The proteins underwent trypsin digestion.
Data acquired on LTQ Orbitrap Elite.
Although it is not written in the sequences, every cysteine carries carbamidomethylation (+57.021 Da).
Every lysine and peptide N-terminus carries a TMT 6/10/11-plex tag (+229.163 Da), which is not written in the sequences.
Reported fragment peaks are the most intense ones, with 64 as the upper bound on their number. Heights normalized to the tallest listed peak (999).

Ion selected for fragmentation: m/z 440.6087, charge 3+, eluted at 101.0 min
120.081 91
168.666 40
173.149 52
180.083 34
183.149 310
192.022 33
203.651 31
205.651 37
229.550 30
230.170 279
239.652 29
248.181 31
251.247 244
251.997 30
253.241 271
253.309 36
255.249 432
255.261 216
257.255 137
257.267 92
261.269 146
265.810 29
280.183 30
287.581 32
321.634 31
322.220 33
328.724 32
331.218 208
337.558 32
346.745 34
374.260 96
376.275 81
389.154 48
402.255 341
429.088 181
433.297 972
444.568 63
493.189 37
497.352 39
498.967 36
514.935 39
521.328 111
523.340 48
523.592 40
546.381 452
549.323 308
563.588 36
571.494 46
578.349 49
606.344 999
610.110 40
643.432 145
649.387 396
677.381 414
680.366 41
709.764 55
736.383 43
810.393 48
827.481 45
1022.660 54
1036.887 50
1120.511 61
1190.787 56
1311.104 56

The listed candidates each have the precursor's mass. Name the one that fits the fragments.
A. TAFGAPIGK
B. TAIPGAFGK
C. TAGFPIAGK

The peptide is TAFGAPIGK (A).

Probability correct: 99%
Fragment annotation: 120.081 [imm. F] | 230.170 [tag ion] | 322.220 [y4++] | 331.218 [b1] | 374.260 [a2] | 376.275 [y1] | 402.255 [b2] | 433.297 [y2] | 521.328 [a3] | 546.381 [y3] | 549.323 [b3] | 578.349 [a4] | 606.344 [b4] | 643.432 [y4] | 649.387 [a5] | 677.381 [b5]